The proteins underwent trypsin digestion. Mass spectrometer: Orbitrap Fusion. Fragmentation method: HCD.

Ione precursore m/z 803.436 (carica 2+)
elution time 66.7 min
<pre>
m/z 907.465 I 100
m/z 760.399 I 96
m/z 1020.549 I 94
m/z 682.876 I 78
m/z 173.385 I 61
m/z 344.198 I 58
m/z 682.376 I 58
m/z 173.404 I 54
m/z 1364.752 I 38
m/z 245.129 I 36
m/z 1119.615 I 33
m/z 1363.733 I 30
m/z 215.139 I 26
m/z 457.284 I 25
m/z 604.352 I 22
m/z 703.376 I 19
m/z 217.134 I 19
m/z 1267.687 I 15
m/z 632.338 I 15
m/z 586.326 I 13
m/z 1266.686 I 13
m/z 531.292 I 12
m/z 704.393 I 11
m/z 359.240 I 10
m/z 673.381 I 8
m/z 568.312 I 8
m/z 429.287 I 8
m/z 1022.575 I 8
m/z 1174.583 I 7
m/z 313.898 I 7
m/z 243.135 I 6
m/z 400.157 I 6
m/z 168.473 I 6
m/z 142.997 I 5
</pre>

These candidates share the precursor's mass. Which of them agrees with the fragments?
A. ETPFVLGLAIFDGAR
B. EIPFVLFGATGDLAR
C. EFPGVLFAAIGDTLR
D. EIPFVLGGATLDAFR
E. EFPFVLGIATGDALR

Candidate B, EIPFVLFGATGDLAR. Matching the b and y ions to the spectrum gives 0 for A, 13 for B, 0 for C, 8 for D and 4 for E.

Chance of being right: 99%
Fragment assignments: 907.47 -> y9, 760.40 -> y8, 1020.55 -> y10, 682.88 -> y13 2+ M+1, 344.20 -> int. PFV, 682.38 -> y13 2+, 245.13 -> int. PF, 1119.62 -> y11, 1363.73 -> y13, 215.14 -> a2, 457.28 -> int. IPFV, 604.35 -> int. PFVLF, 703.38 -> y7, 217.13 -> int. PF-CO, 1267.69 -> y12 M+1, 632.34 -> y6, 586.33 -> b5, 1266.69 -> y12, 531.29 -> y5, 359.24 -> y3, 568.31 -> b5-H2O, 243.14 -> b2